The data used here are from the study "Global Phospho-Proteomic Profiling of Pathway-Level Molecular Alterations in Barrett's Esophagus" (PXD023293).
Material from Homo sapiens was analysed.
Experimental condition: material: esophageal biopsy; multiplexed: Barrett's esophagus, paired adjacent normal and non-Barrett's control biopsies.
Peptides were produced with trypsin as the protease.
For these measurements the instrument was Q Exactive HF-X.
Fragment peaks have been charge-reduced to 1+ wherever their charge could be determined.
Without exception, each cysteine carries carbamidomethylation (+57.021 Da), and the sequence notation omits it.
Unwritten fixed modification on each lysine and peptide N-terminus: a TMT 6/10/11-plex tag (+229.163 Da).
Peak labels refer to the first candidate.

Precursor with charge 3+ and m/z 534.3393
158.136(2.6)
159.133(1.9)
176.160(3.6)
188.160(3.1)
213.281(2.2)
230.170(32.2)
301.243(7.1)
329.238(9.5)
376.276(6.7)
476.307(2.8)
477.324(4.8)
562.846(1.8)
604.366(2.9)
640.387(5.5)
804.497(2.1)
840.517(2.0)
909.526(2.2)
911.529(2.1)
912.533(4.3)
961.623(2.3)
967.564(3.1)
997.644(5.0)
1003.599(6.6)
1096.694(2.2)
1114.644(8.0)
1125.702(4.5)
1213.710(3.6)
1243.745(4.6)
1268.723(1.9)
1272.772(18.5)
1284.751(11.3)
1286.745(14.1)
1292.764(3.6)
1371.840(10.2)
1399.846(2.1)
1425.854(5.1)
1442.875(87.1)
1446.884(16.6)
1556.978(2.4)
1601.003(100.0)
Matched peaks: y1 = 376.276, y2 = 477.324, y3 = 640.387, y4 = 997.644, y5 = 1125.702, y6 = 1272.772, b1 = 329.238, b2 = 476.307, b3 = 604.366, b4 = 961.623, b5²⁺ = 562.846, a1 = 301.243, precursor = 1601.003, whole tag = 230.170
Peptide matches:
1. VFQKYTK | secure, 99%
Modifications: only the fixed ones | Chemical formula: C68[13C]12H128N13[15N]3O17 | Calculated monoisotopic mass: 1599.9957 Da | Error: +0.2 ppm | Explained intensity: 49% | Backbone bonds with an ion: 6 of 6 | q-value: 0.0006 | Source protein: Annexin A1 (ANXA1, P04083) | Position in protein: 236-242 | Organism: Homo sapiens | Measured neutral mass: 1599.996 Da | Order not fixed by the main ion series: none